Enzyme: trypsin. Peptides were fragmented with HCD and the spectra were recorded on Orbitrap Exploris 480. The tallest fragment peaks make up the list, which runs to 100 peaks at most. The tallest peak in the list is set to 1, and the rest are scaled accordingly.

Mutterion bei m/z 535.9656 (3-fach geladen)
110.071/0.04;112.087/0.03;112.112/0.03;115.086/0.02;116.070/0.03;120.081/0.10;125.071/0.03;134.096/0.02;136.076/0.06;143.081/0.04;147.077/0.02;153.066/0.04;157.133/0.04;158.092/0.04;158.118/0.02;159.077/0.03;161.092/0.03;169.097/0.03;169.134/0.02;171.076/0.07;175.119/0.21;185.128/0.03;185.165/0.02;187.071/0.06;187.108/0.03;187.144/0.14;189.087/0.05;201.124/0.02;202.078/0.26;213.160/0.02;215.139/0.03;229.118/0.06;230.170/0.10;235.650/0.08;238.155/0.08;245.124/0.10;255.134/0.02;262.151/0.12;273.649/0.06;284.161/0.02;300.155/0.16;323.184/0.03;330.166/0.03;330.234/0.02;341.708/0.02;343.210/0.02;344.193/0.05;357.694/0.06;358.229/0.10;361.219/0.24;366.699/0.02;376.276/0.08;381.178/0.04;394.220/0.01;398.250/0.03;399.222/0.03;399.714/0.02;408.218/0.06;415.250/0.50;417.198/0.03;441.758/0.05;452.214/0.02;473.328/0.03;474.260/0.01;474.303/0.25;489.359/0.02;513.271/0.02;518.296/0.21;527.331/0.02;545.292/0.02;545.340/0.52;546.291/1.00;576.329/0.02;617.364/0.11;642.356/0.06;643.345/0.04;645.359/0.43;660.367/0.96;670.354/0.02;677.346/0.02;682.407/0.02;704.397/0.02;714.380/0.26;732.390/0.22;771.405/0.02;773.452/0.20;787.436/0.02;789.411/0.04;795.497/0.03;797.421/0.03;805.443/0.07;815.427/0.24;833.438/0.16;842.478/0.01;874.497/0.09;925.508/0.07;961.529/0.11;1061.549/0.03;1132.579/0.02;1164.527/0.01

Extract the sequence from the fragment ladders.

Precursor (3+) at m/z 535.9656: neutral mass 1604.875 Da.

Reading the y ions from the C-terminus, with water plus a proton (19.018) as the start:
y1 175.119: +156.101 = R
y2 262.151: +87.032 = S
y3 361.219: +99.068 = V
y4 474.303: +113.084 = L/I
y5 545.340: +71.037 = A
y6 660.367: +115.027 = D
y7 773.452: +113.085 = L/I
y8 874.497: +101.045 = T
y9 961.529: +87.032 = S
What is left from the last y ion to MH+: 644.35 = a gap that this step does not resolve

b ions in order from the N-terminus, measured from a proton (1.007):
b1 358.229: +357.222 = Q with the terminal +229.16
b2 415.250: +57.021 = G
b3 546.291: +131.041 = M
b4 645.359: +99.068 = V
b5 732.390: +87.031 = S
b6 833.438: +101.048 = T
b8 1061.549: +228.111 = maybe D + L/I, or E + V, or M + P; order not shown
b9 1132.579: +71.030 = A

The matching peptide is [+229.1629]-QGMVSTIDALVSR; 1604.876 Da is its calculated mass. Note that the steps do not separate L from I.

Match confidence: 99%
Assignments: 112.09 (imm(R-NH3)), 157.13 (internal AL-CO), 158.09 (y1-NH3), 159.08 (internal DA-CO), 161.09 (internal ST-CO), 169.10 (internal VS-H2O), 171.08 (internal ST-H2O), 175.12 (y1), 185.13 (internal AL), 185.17 (internal LV-CO), 187.07 (internal DA), 187.11 (internal VS), 187.14 (internal TI-CO), 189.09 (internal ST), 201.12 (internal ID-CO), 213.16 (internal LV), 215.14 (internal TI), 229.12 (internal ID), 230.17 (whole tag), 245.12 (y2-NH3), 262.15 (y2), 300.16 (internal IDA), 330.17 (internal TID), 330.23 (a1), 343.21 (y3-H2O), 344.19 (y3-NH3), 358.23 (b1), 361.22 (y3), 399.22 (internal DALV), 415.25 (b2), 417.20 (internal STID), 474.30 (y4), 518.30 (a3), 527.33 (y5-H2O), 545.34 (y5), 546.29 (b3), 617.36 (a4), 642.36 (y6-H2O), 643.35 (y6-NH3), 645.36 (b4), 660.37 (y6), 704.40 (a5), 714.38 (b5-H2O), 732.39 (b5), 773.45 (y7), 805.44 (a6), 815.43 (b6-H2O), 833.44 (b6), 874.50 (y8), 961.53 (y9), 1061.55 (b8), 1132.58 (b9)